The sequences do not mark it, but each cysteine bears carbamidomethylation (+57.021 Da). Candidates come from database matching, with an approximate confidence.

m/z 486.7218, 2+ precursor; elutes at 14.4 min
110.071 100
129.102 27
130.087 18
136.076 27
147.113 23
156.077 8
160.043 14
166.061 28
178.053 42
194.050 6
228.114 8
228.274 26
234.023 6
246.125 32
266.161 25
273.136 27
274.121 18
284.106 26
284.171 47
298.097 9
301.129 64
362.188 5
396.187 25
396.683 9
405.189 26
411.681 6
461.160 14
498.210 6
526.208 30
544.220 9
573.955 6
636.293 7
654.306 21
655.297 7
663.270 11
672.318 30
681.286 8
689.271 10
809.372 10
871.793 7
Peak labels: 147.113 (y1) | 284.171 (y2) | 672.318 (y5) | 809.372 (y6) | 405.189 (y6++) | 301.129 (b2) | 461.160 (b3) | 689.271 (b5) | 129.102 (y1-H2O) | 130.087 (y1-NH3) | 266.161 (y2-H2O) | 654.306 (y5-H2O) | 396.187 (y6-H2O++) | 273.136 (a2) | 246.125 (internal CL-CO) | 274.121 (internal CL) | 298.097 (internal HC) | 526.208 (internal HCLD) | 110.071 (imm(H)) | 136.076 (imm(Y))
Best candidate: YHCLDHK 99%
Molecular formula: C42H61N13O12S
Monoisotopic mass: 971.4283 Da
Matched intensity: 70%
Bond coverage: 5 of 6
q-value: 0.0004
Order taken from the database: L4-D5

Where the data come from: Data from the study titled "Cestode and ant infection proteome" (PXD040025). Sample species: Temnothorax nylanderi. Proteins were digested with trypsin. Instrument = Q Exactive HF; fragmentation = HCD.